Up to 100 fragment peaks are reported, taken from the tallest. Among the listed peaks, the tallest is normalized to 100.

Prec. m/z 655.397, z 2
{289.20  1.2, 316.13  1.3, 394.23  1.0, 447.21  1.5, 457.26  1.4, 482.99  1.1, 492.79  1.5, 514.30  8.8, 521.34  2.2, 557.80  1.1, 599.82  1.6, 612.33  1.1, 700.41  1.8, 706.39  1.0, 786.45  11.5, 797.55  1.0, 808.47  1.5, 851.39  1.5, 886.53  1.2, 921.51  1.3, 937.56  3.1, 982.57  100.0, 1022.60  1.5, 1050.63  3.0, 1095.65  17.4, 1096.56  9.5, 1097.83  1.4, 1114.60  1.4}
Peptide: TLLPVSK[Carbamidomethyl]PEIR
Match confidence: medium, 75%
Precursor neutral mass: 1308.779 Da
Interpreted peaks: {"y4": 514.30, "y6": 786.45, "y8": 982.57, "b9": 1022.60, "y9": 1095.65}

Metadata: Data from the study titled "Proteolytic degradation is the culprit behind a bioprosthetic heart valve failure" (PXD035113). The sample under study is from Homo sapiens. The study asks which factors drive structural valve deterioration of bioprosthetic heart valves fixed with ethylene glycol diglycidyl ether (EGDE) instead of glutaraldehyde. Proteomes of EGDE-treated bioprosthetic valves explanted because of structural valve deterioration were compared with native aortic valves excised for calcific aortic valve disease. enzyme=trypsin. The mass spectrometer used for acquisition was maXis.